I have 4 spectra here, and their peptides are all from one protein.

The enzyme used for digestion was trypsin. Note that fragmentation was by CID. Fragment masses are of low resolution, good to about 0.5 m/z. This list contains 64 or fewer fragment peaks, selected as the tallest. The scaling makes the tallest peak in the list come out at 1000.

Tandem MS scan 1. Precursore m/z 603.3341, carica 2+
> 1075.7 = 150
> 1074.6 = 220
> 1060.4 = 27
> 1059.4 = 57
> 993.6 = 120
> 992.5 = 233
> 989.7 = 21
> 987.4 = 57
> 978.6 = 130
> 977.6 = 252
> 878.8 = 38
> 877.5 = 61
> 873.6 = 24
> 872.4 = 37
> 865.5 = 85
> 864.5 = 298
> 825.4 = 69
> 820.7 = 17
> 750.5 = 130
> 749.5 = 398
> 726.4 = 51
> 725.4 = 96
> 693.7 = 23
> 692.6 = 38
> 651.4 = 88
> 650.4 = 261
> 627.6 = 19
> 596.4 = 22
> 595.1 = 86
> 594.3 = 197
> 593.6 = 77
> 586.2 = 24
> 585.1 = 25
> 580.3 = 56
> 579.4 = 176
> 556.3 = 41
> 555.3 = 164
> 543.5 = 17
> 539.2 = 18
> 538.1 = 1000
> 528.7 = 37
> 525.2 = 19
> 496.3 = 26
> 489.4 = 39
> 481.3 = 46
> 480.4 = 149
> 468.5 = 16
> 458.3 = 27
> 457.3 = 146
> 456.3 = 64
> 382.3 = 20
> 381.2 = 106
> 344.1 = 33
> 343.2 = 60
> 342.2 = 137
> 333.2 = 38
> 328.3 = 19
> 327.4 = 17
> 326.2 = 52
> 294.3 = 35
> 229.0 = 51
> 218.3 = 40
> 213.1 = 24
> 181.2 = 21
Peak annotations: y2 +AK at 218.3; y3 +Y at 381.2; y4 +V at 480.4; y5 +V at 579.4; y6 +I at 692.6; y7 +G at 749.5; y8 +D at 864.5; y9 +L at 977.6; y9(2+) at 489.4; y10 +P at 1074.6; y10(2+) at 538.1; b2 +MP at 229.0; b3 +L at 342.2; b4 +D at 457.3; b7 +GIV at 726.4; b8 +V at 825.4; b5-18 at 496.3; precursor-18(2+) at 594.3; y3+i at 382.3; b4+i at 458.3; y4+i at 481.3; y5+i at 580.3; y6+i at 693.7; y7+i at 750.5; y8+i at 865.5; y9+i at 978.6; y10+i at 1075.7
Possible identities:
  MPLDGIVVYAK: 99%

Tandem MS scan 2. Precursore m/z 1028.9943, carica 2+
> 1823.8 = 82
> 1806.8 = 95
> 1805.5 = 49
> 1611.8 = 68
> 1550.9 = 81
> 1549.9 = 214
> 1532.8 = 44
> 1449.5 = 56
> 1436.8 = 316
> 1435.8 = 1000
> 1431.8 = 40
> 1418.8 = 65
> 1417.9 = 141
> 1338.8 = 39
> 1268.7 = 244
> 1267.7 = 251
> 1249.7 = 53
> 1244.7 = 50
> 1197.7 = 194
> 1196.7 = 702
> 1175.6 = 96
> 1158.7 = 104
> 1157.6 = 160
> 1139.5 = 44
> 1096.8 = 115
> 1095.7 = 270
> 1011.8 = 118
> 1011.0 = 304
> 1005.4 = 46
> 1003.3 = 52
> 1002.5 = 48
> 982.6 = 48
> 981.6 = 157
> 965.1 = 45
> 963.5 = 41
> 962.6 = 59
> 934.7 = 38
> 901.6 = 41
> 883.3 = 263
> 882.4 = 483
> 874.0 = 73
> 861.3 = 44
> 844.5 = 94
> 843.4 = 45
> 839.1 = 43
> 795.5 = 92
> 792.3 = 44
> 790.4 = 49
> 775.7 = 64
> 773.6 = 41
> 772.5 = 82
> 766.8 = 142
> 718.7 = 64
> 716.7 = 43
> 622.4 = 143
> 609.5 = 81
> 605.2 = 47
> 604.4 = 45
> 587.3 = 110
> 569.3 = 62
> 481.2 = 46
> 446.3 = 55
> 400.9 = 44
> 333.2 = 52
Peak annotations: y3 +VSK at 333.2; y4 +I at 446.3; y5 +Y at 609.5; y7 +GE at 795.5; y8 +S at 882.4; y9 +V at 981.6; y10 +N at 1095.7; y11 +T at 1196.7; y12 +A at 1267.7; y13 +A at 1338.8; y14 +P at 1435.8; y15 +N at 1549.9; y15(2+) at 775.7; b6 at 622.4; b8 +PA at 790.4; b9 +A at 861.3; b10 +T at 962.6; b12 +NV at 1175.6; b16 at 1611.8; b18 +IV at 1823.8; y12-18 at 1249.7; y14-18 at 1417.9; y15-17 at 1532.8; y18-18(2+) at 874.0; b6-18 at 604.4; b6-17 at 605.2; b8-18 at 772.5; b9-18 at 843.4; b9-17 at 844.5; b12-18 at 1157.6; b13-18 at 1244.7; b15-17 at 1431.8; b18-17 at 1806.8; b8-18+i at 773.6; y8+i at 883.3; y9+i at 982.6; y10+i at 1096.8; b12-18+i at 1158.7; y11+i at 1197.7; y12+i at 1268.7; y14+i at 1436.8; y15+i at 1550.9
Possible identities:
  EYSGANPAATNVSGEYIVSK: 99%

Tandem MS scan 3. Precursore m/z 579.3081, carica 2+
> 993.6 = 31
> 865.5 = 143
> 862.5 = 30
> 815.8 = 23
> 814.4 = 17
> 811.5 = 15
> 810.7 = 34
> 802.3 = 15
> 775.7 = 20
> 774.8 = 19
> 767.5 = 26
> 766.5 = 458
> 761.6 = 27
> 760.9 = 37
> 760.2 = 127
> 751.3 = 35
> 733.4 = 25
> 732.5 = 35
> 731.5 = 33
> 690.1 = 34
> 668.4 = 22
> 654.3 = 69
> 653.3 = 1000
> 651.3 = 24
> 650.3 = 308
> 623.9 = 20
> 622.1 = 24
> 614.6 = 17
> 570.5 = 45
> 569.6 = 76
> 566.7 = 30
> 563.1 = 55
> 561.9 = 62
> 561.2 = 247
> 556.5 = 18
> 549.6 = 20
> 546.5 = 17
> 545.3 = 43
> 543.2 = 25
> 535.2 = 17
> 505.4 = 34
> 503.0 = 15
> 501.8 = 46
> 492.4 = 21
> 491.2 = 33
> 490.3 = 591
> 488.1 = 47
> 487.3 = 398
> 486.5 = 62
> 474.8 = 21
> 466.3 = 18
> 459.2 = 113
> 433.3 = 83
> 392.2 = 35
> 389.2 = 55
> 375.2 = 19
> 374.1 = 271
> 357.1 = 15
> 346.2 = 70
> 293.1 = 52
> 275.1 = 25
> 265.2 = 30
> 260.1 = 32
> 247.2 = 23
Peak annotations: y2 +LK at 260.1; y3 +E at 389.2; y4 +T at 490.3; y5 +Y at 653.3; y6 +L at 766.5; y7 +V at 865.5; y7(2+) at 433.3; b2 +EY at 293.1; b3 +V at 392.2; b4 +L at 505.4; b5 +Y at 668.4; b2-18 at 275.1; b3-18 at 374.1; b4-18 at 487.3; b5-18 at 650.3; b6-18 at 751.3; a2 at 265.2; b3-18+i at 375.2; y4+i at 491.2; b5-18+i at 651.3; y5+i at 654.3; y6+i at 767.5
Possible identities:
  EYVLYTELK: 99%

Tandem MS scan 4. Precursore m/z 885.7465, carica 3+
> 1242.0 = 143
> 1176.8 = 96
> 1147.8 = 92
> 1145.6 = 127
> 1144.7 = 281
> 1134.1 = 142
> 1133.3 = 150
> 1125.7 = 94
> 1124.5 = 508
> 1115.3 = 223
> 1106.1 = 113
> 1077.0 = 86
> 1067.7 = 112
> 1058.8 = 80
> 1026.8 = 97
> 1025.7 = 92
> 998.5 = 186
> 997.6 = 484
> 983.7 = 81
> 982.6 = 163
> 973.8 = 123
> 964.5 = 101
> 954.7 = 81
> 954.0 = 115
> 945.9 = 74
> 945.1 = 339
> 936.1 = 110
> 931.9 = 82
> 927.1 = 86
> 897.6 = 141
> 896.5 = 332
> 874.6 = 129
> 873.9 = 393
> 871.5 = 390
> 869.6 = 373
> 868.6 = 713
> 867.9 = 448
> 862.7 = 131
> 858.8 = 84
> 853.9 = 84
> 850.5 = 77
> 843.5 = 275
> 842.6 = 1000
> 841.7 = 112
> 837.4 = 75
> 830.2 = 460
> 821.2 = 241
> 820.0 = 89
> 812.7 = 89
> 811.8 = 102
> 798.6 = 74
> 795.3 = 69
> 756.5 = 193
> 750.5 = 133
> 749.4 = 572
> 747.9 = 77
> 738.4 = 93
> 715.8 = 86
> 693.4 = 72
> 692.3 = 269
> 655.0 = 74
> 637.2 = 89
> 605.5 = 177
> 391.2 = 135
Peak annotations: y3 +SER at 391.2; y5 +TI at 605.5; y7 +GS at 749.4; y8 +F at 896.5; y9 +T at 997.6; y10 +F at 1144.7; y13(2+) +TGQ at 715.8; b9 at 837.4; b12 +STV at 1124.5; b16(2+) at 756.5; b17(2+) +F at 830.2; b19(2+) +TF at 954.0; b20(2+) +G at 982.6; b23(2+) +STI at 1133.3; b24(2+) +S at 1176.8; b14-18(2+) at 655.0; b18-18(2+) at 871.5; b19-18(2+) at 945.1; b22-18(2+) at 1067.7; y6 or b15(2+) at 692.3; y7+i at 750.5; y8+i at 897.6; y9+i at 998.5; b12+i at 1125.7; y10+i at 1145.6
Possible identities:
  ANADAHAADSTVTTGQFTFGSTISER: 99%

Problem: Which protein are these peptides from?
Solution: Listeria/Bacterioides repeat-containing protein (SAMN02745229_03511, A0A1M6DFM6, Butyrivibrio fibrisolvens).